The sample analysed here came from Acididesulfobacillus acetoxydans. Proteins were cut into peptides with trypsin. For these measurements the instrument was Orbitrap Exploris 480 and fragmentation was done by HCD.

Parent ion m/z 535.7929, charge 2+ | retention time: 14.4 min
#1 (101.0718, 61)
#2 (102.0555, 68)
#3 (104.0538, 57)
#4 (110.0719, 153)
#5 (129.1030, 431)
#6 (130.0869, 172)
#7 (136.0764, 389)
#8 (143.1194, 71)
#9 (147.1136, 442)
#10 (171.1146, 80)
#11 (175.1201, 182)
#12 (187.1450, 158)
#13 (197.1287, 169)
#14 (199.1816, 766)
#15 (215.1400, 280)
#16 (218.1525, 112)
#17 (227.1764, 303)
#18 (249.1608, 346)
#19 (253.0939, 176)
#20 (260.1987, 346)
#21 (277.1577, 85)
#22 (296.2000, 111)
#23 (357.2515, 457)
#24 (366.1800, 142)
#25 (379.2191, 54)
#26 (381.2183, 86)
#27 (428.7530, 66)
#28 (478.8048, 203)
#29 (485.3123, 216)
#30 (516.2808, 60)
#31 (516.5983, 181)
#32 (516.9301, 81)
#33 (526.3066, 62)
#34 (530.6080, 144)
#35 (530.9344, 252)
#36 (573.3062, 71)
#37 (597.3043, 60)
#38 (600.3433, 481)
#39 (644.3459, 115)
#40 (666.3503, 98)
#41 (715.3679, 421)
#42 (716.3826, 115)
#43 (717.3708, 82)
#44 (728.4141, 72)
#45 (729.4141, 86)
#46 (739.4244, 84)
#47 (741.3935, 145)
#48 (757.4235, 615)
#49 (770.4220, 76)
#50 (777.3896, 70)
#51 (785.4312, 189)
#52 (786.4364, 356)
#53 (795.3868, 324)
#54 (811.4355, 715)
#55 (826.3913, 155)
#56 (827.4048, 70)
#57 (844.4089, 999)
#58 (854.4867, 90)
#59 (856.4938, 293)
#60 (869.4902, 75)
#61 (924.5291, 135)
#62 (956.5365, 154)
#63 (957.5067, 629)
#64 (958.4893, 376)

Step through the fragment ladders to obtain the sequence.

Given a precursor m/z of 535.7929 and a charge of 2+, the neutral mass equals 1069.571 Da.

y series, C-terminal end first, starting from the mass of water plus a proton (19.018):
y1 147.1136: +128.0958 = K
y2 260.1987: +113.0851 = L/I
y3 357.2515: +97.0528 = P
y? 485.3123: +128.0608 = a mass that would fit Q, or A + G
y? 600.3433: +115.0310 = tentatively D
y? 715.3679: +115.0246 = D
y? 844.4089: +129.0410 = E
Last y ion to whole peptide (MH+): 226.17 = tentatively L/I + L/I

What the steps support is [226.17 Da]ED[115.0310 Da][128.0608 Da]PLK; they leave the rest open. I and L are not distinguished.

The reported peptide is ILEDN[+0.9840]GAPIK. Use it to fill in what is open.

IL accounts for the 226.17 gap (calc. 226.168).
N[+0.9840] accounts for the 115.0310 gap (calc. 115.027).
GA accounts for the 128.0608 gap (calc. 128.059).
The peptide's calculated mass is 1069.566 Da.

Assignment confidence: 99%
Peak assignments: 147.1136: y1 +K, 260.1987: y2 +I, 357.2515: y3 +P, 485.3123: y5 +GA, 600.3433: y6 +N[+0.9840], 715.3679: y7 +D, 844.4089: y8 +E, 227.1764: b2 +IL, 129.1030: y1-H2O, 130.0869: y1-NH3, 826.3913: y8-H2O, 199.1816: a2, 102.0555: immonium E